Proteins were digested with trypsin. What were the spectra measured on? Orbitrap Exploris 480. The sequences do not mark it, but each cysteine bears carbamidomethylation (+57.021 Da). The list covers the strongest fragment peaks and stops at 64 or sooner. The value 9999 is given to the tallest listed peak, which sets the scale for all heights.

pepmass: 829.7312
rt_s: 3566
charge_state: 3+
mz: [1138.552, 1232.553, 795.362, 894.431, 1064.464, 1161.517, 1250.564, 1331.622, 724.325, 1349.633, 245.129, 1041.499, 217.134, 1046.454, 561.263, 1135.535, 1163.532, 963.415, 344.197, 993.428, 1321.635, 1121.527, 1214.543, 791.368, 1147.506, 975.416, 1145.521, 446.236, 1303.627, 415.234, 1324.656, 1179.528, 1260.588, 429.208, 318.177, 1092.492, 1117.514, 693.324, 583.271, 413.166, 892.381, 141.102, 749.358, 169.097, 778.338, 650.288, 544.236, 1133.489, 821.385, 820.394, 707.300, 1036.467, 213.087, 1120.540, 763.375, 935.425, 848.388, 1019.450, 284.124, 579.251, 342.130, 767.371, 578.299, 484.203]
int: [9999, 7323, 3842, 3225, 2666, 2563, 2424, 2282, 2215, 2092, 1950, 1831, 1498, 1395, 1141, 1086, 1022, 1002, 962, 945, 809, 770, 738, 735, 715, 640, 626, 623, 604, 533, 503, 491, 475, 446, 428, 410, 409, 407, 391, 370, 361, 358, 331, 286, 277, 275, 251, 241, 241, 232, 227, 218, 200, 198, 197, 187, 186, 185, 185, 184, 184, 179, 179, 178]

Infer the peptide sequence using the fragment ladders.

The precursor ion (m/z 829.7312, charge 3+) has a neutral mass of 2486.172 Da.

Start at 19.018 (water plus a proton) and follow the y series from the C-terminus:
y ion 318.177: +299.159 = a gap that fits L/I + W (order open)
y ion 446.236: +128.059 = Q
y ion 561.263: +115.027 = D
y ion 724.325: +163.062 = Y
y ion 795.362: +71.037 = A
y ion 894.431: +99.069 = V
y ion 1041.499: +147.068 = F
y ion 1138.552: +97.053 = P
y ion 1324.656: +186.104 = a gap that fits S + V (order open)
What remains between the final y ion and the whole peptide (MH+)? 1162.52 = unidentified residues

b series, read from the N-terminus, starting from a proton (1.007):
b2 169.097: +168.090 = a gap that fits A + P (order open)
b3 284.124: +115.027 = D
b4 413.166: +129.042 = E
b5 484.203: +71.037 = A
b6 583.271: +99.068 = V
b8 791.368: +208.097 = a gap that fits A + H (order open)
b9 848.388: +57.020 = G
b10 963.415: +115.027 = D
b11 1064.464: +101.049 = T
b12 1163.532: +99.068 = V
b13 1250.564: +87.032 = S
b14 1349.633: +99.069 = V

Partial sequence: <gap 168.090>DEAV<gap 208.097>GDTVSVPFVAYDQ<gap 299.159>.

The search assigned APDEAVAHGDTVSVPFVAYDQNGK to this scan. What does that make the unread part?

AP weighs 168.090, for the gap of 168.090.
AH weighs 208.096, for the gap of 208.097.
NGK weighs 299.159, for the gap of 299.159.
Total: 2486.171 Da calculated, 2486.172 Da from the precursor.

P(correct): 99%
Labelled peaks: a(2) = 141.102; b(2) = 169.097; PD internal = 213.087; PF-28 internal = 217.134; PF internal = 245.129; b(3) = 284.124; y(3) = 318.177; PDE internal = 342.130; VPF internal = 344.197; b(4) = 413.166; PFVA internal = 415.234; y(4)-17 = 429.208; y(4) = 446.236; b(5) = 484.203; y(5)-17 = 544.236; y(5) = 561.263; PFVAY internal = 578.299; b(6) = 583.271; PFVAYD internal = 693.324; y(6)-17 = 707.300; y(6) = 724.325; a(8) = 763.375; y(7)-17 = 778.338; b(8) = 791.368; y(7) = 795.362; y(15)^2 = 820.394; b(9) = 848.388; y(8) = 894.431; a(10) = 935.425; b(10) = 963.415; a(11) = 1036.467; y(9) = 1041.499; b(11)-18 = 1046.454; b(11) = 1064.464; y(10)-18 = 1120.540; y(10)-17 = 1121.527; a(12) = 1135.535; y(10) = 1138.552; b(12)-18 = 1145.521; b(12) = 1163.532; b(13)-18 = 1232.553; b(13) = 1250.564; a(14) = 1321.635; y(12) = 1324.656; b(14)-18 = 1331.622; b(14) = 1349.633